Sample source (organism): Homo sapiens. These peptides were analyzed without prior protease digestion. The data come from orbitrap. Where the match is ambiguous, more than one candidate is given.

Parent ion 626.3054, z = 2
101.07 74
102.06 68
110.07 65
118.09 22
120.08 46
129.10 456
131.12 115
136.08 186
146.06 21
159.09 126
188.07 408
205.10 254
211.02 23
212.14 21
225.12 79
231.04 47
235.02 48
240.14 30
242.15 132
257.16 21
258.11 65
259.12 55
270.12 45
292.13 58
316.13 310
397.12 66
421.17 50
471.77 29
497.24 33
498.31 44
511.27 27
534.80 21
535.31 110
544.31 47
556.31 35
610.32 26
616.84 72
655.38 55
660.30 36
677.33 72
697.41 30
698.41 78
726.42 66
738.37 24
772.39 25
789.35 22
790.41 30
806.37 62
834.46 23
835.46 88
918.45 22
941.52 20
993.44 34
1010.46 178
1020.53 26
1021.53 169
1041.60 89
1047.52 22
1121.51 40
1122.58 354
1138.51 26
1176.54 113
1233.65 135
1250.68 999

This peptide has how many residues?
Number of residues: 9.

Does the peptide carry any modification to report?
No, there is none to report.

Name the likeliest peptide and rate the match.
IQKQEYQEW - very strong

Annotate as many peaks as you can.
y1 (205.10), y7 (1010.46), y8 (1138.51), b2 (242.15), b4 (498.31), b6 (790.41), b7 (918.45), b8 (1047.52), y2-H2O (316.13), y7-NH3 (993.44), b2-NH3 (225.12), b5-NH3 (610.32), b6-H2O (772.39), internal QEY (421.17), Q immonium (101.07), E immonium (102.06), Y immonium (136.08), W immonium (159.09)